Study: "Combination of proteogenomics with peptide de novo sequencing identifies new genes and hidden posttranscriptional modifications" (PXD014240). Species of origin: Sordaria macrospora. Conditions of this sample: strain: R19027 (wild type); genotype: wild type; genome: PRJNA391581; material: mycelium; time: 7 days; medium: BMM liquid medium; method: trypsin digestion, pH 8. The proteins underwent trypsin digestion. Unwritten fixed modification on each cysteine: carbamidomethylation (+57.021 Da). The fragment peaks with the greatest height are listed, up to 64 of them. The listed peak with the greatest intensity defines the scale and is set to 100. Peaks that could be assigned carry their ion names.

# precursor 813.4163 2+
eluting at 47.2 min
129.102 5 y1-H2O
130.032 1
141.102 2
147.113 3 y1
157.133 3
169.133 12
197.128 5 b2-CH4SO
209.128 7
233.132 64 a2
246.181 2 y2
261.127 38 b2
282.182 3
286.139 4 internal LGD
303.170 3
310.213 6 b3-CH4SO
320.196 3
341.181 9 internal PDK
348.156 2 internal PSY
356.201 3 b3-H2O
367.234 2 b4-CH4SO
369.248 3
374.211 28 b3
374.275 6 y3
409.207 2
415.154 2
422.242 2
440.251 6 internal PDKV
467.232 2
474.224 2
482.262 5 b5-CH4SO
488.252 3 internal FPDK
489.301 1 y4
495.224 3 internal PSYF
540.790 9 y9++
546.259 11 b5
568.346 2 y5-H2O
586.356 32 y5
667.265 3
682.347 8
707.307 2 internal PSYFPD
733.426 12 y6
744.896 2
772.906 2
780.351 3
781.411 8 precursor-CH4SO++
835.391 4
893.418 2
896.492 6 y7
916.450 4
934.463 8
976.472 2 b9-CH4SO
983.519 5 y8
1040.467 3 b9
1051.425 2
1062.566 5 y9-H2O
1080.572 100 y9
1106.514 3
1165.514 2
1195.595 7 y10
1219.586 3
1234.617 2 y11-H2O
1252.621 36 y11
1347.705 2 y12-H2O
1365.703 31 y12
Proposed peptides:
1. M[Oxidation]ILGDPSYFPDKVK: 99%
Molecular formula: C75H116N16O22S
Theoretical neutral mass: 1624.8171 Da
Backbone bonds with an ion: 12 of 13
Source protein: Rab GDP dissociation inhibitor (SMACR_01701, A0A8S9A132)
Residues: 299-312
Protein's organism: Sordaria macrospora
Order not shown by the fragments: M1-I2